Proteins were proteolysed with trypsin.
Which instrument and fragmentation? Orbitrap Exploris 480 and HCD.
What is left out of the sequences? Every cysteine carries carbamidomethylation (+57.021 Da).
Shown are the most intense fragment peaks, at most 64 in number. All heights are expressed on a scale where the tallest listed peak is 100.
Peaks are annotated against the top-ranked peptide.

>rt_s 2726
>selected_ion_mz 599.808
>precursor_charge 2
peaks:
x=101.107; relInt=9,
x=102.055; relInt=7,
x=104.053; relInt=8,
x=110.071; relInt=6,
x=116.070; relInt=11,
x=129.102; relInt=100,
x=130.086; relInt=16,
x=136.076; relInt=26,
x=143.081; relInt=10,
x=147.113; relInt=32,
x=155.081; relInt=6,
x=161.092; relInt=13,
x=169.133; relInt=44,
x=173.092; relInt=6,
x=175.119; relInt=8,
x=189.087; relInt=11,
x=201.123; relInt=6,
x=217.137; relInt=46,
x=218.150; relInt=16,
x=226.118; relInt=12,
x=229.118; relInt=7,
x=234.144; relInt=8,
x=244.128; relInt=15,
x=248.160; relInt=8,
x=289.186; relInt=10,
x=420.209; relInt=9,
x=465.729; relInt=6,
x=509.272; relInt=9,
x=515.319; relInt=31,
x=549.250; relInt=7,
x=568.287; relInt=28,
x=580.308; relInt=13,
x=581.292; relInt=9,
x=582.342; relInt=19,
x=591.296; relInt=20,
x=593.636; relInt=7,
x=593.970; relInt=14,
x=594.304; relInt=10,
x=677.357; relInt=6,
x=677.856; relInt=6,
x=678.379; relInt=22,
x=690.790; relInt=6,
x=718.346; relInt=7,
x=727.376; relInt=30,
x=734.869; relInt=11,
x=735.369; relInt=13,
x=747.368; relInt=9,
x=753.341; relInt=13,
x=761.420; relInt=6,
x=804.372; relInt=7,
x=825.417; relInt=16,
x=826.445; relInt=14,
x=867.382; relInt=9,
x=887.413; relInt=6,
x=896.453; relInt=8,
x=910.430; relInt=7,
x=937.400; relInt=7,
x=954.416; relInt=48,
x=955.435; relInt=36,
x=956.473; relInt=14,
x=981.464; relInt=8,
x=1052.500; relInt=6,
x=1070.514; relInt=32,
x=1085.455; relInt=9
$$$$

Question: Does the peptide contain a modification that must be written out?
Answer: No.

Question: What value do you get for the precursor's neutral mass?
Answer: It comes to 1197.601 Da, via (m/z − 1.00728) × 2.

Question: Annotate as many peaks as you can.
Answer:
101.107	a1
102.055	imm(E)
129.102	y1-H2O
130.086	y1-NH3
136.076	imm(Y)
147.113	y1
201.123	y2-NH3
218.150	y2
226.118	b2-H2O
244.128	b2
289.186	y3
509.272	y5
580.308	y6
591.296	prec-NH3 2+
727.376	y7
747.368	b7
826.445	y8
910.430	b8
981.464	b9
1052.500	b10
1070.514	y10

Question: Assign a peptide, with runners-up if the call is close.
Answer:
#1 KDEVFAGYAAK (0.99)
Looks chimeric with: LMSNGFEGESK, charge 2, m/z 599.78; its peaks: y2 234.144, y4 420.209, y5 549.250, y7 753.341, y8 867.382, y9 954.416, y10 1085.455